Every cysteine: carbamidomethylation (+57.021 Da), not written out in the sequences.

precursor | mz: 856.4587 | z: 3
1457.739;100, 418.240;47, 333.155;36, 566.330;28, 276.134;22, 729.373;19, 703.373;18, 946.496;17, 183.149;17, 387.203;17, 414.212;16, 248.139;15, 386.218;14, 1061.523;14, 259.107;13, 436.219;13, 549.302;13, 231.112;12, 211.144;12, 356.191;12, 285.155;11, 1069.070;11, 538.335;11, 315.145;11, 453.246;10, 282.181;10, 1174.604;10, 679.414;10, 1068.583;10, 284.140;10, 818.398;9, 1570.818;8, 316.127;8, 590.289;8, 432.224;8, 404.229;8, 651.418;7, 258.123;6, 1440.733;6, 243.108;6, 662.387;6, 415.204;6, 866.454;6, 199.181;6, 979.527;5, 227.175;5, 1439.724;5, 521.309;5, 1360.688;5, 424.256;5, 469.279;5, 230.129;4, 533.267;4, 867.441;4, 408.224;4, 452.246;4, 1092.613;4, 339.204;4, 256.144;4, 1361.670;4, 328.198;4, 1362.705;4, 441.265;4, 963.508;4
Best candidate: QFGVPLAGNLIPWIDKDLGN(deam)GVSR, very strong, 99%
PTMs: deamidation on N20
Calculated mass: 2566.3544 Da
Share of listed intensity explained: 78%
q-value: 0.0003
Protein's organism: Cupriavidus metallidurans
Labelled peaks: y4 418.240, y5 +N(deam) 533.267, y6 +G 590.289, y7 +L 703.373, y8 +D 818.398, y9 +K 946.496, y10 +D 1061.523, y11 +I 1174.604, y12 +W 1360.688, y13 +P 1457.739, y13^2 729.373, y14 +I 1570.818, y18^2 963.508, y20^2 +PL 1068.583, b2 +QF 276.134, b3 +G 333.155, b4 +V 432.224, y13-H2O 1439.724, b2-H2O 258.123, b2-NH3 259.107, b3-H2O 315.145, b3-NH3 316.127, b4-H2O 414.212, b9-H2O 866.454, b9-NH3 867.441, b10-H2O 979.527, b11-H2O 1092.613, a2 248.139, a4 404.229, int(PL-CO) 183.149, int(LI-CO) 199.181, int(PL) 211.144, int(LI) 227.175, int(AGN) 243.108, int(PW-CO) 256.144, int(PLA) 282.181, int(PW) 284.140, int(GNL) 285.155, int(PLAG) 339.204, int(LAGN) 356.191, int(PLAGN) 453.246, int(PLAGNL) 566.330, y13-H2O+i 1440.733

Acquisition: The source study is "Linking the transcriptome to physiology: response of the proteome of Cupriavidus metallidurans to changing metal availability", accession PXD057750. The sample was sourced from Cupriavidus metallidurans CH34. Conditions of this sample: medium: Tris-buffered mineral salt medium with sodium gluconate. The proteins underwent trypsin digestion. Instrument: Orbitrap Exploris 480; fragmentation: HCD.